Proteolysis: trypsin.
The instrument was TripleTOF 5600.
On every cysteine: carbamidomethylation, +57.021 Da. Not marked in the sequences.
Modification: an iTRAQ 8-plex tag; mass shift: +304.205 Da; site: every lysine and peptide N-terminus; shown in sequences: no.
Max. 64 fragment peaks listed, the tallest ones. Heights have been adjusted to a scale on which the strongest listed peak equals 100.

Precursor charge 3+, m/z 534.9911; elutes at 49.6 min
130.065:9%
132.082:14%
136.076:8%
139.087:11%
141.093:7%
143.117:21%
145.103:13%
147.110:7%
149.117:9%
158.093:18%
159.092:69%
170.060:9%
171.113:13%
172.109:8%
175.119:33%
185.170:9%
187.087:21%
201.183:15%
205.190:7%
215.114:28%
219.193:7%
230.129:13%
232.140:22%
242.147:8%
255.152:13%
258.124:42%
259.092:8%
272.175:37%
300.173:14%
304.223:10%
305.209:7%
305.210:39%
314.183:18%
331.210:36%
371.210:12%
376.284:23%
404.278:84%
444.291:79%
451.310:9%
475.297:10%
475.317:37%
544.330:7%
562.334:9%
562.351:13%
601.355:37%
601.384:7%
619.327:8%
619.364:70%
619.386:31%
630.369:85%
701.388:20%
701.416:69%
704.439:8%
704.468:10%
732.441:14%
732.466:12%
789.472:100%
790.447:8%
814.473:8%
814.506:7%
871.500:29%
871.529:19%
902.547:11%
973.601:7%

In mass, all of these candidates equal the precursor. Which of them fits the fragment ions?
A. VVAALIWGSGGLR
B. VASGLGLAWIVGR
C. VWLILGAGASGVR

Answer: B, VASGLGLAWIVGR. How many b and y ions does each candidate match? 2 for A, 16 for B and 3 for C.

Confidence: 0.99
Assigned peaks: {"175.119": "y1", "232.140": "y2", "331.210": "y3", "444.291": "y4", "630.369": "y5", "701.416": "y6", "814.506": "y7", "871.529": "y8", "404.278": "b1", "475.317": "b2", "562.351": "b3", "619.364": "b4", "732.466": "b5", "789.472": "b6", "902.547": "b7", "973.601": "b8", "158.093": "y1-NH3", "215.114": "y2-NH3", "314.183": "y3-NH3", "544.330": "b3-H2O", "601.355": "b4-H2O", "376.284": "a1", "143.117": "internal GL-CO", "171.113": "internal GL", "230.129": "internal AW-CO", "242.147": "internal GLA", "258.124": "internal AW", "272.175": "internal WI-CO", "300.173": "internal WI", "371.210": "internal LAW", "159.092": "W immonium", "305.210": "cleaved tag"}